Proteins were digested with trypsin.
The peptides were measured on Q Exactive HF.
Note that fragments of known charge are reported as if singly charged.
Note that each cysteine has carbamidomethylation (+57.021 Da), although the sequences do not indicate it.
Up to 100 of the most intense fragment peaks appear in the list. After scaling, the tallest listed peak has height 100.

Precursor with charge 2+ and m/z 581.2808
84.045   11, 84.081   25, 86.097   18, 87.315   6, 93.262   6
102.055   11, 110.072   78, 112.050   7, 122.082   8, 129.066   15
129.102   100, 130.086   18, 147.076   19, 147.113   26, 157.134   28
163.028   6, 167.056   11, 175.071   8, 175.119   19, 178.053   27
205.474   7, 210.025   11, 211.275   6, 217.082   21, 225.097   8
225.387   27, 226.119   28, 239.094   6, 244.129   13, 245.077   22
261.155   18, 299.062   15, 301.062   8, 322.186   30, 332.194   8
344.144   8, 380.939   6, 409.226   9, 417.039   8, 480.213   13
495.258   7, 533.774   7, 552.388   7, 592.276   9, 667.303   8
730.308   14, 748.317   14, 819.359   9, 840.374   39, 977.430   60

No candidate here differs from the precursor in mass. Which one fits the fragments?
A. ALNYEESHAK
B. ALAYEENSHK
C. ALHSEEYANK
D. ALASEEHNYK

ALHSEEYANK, labeled C.

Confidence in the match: 99%
Interpreted peaks:
y1-H2O 129.102
imm H 110.072
y8 977.430
y7 840.374
b3 322.186
a2 157.134
y1 147.113
imm K-NH3 84.081
internal SE 217.082
y2 261.155
imm L/I 86.097
y1-NH3 130.086
y8-H2O^2 480.213
y2-NH3 244.129
imm E 102.055
imm E-H2O 84.045
b4 409.226
b6 667.303
internal HS 225.097
y3 332.194
y4 495.258